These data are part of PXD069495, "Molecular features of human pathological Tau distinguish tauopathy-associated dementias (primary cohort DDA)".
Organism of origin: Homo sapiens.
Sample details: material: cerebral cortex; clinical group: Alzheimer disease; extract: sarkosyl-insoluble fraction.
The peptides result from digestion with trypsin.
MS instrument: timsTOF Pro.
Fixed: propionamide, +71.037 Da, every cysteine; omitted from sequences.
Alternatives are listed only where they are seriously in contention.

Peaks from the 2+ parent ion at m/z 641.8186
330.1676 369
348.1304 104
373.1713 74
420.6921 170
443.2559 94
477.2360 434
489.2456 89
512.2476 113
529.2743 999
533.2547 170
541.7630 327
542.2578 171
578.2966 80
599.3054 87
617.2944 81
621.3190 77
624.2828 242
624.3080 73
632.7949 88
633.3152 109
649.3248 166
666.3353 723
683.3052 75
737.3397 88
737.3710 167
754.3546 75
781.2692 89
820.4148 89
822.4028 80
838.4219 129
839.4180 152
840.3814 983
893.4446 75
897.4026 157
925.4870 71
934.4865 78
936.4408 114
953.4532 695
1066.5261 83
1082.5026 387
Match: SLEICHPQER
Certainty: 99%
Chemical formula: C53H87N17O18S
Explained intensity: 66%
Protein match: Acyl-coenzyme A thioesterase 9, mitochondrial (ACOT9, Q9Y305)
Organism: Homo sapiens
Neutral mass: 1281.623 Da
Order not shown by the fragments: S1-L2, P7-R10
Annotated peaks: 330.1676 = b3, 420.6921 = y6^2, 443.2559 = b4, 477.2360 = y7^2, 512.2476 = y4-NH3, 529.2743 = y4, 541.7630 = y8^2, 617.2944 = b5, 666.3353 = y5, 754.3546 = b6, 840.3814 = y6, 936.4408 = y7-NH3, 953.4532 = y7, 1082.5026 = y8